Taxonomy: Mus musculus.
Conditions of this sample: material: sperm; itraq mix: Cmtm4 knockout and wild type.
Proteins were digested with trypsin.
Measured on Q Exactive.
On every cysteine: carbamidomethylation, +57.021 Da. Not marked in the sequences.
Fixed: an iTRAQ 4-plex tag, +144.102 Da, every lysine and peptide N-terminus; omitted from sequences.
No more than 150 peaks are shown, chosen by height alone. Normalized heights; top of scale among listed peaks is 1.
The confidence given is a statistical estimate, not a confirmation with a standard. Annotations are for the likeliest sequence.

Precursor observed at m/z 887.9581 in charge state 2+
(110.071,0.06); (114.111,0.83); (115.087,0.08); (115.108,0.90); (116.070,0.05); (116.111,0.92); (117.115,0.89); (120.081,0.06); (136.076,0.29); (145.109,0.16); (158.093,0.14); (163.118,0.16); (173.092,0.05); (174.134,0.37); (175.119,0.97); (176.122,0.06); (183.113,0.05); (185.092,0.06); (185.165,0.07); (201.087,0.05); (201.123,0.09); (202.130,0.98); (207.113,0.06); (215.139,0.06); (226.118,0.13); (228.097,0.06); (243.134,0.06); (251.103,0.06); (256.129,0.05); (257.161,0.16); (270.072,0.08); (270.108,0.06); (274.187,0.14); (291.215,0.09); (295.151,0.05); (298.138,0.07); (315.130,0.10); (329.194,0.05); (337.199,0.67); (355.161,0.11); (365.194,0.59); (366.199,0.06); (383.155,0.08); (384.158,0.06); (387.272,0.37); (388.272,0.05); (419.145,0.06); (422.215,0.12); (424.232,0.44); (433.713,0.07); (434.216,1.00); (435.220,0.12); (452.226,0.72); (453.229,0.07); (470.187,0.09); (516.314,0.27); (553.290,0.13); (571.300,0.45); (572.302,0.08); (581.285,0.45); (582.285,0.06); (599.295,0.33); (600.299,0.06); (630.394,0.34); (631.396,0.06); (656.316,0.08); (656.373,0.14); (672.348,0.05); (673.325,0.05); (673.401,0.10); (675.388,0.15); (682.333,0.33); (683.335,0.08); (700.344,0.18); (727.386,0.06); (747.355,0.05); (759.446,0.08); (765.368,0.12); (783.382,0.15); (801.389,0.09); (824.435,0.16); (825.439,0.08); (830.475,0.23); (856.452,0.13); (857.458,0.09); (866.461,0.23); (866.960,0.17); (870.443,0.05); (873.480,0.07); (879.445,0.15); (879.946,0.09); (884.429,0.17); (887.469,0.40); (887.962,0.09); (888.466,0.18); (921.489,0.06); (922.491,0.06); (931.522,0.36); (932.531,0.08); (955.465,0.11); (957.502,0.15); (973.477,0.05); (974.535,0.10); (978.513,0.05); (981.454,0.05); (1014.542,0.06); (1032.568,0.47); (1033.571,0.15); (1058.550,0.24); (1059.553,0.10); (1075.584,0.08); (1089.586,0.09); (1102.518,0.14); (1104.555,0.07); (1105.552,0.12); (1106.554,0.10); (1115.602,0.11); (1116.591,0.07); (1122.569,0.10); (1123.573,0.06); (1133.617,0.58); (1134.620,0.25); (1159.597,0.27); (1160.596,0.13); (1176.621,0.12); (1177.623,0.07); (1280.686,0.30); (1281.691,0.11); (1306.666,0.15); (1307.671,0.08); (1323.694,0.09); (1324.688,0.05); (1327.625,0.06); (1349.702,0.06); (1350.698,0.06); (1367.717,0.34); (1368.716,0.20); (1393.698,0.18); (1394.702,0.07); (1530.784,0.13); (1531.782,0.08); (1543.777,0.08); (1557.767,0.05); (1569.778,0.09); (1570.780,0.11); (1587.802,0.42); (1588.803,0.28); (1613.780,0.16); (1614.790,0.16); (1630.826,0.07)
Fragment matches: 114.111 tag reporter, 115.108 tag reporter, 116.111 tag reporter, 117.115 tag reporter, 120.081 imm(F), 136.076 imm(Y), 145.109 whole tag, 158.093 y1-NH3+, 173.092 internal TA, 174.134 a1+, 175.119 y1+, 176.122 y1+ iso1, 201.087 internal AE, 202.130 b1+, 215.139 internal EI-CO, 243.134 internal EI, 251.103 internal YS, 257.161 y2-NH3+, 274.187 y2+, 337.199 a2+, 365.194 b2+, 366.199 b2+ iso1, 387.272 y3+, 388.272 y3+ iso1, 424.232 a3+, 434.216 b3-H2O+, 435.220 b3-H2O+ iso1, 452.226 b3+, 453.229 b3+ iso1, 516.314 y4+, 571.300 a4+, 572.302 a4+ iso1, 581.285 b4-H2O+, 582.285 b4-H2O+ iso1, 599.295 b4+, 600.299 b4+ iso1, 656.373 y5-NH3+, 672.348 a5+, 673.401 y5+, 682.333 b5-H2O+, 683.335 b5-H2O+ iso1, 700.344 b5+, 783.382 b6-H2O+, 801.389 b6+, 856.452 y7-NH3+, 857.458 y7-NH3+ iso1, 873.480 y7+, 879.445 precursor-NH3++, 879.946 precursor-NH3++ iso1, 884.429 b7-H2O+, 887.962 precursor++, 888.466 precursor++ iso1, 955.465 b8-H2O+, 957.502 y8-NH3+, 973.477 b8+, 974.535 y8+, 1058.550 y9-NH3+, 1059.553 y9-NH3+ iso1, 1075.584 y9+, 1102.518 b9+, 1159.597 y10-NH3+, 1160.596 y10-NH3+ iso1, 1176.621 y10+, 1177.623 y10+ iso1, 1306.666 y11-NH3+, 1307.671 y11-NH3+ iso1, 1323.694 y11+, 1324.688 y11+ iso1, 1393.698 y12-NH3+, 1394.702 y12-NH3+ iso1
Putative peptide: GYSFTTTAER[Deamidated]EIVR [very likely, 90%]
Modifications: citrullination on R10 | Chemical formula: C75[13C]3H123N20[15N]O26 | Monoisotopic mass: 1773.9019 Da | Precursor mass error: -0.2 ppm | Share of listed intensity explained: 63% | Measured neutral mass: 1773.902 Da | Residues the ladder does not order: none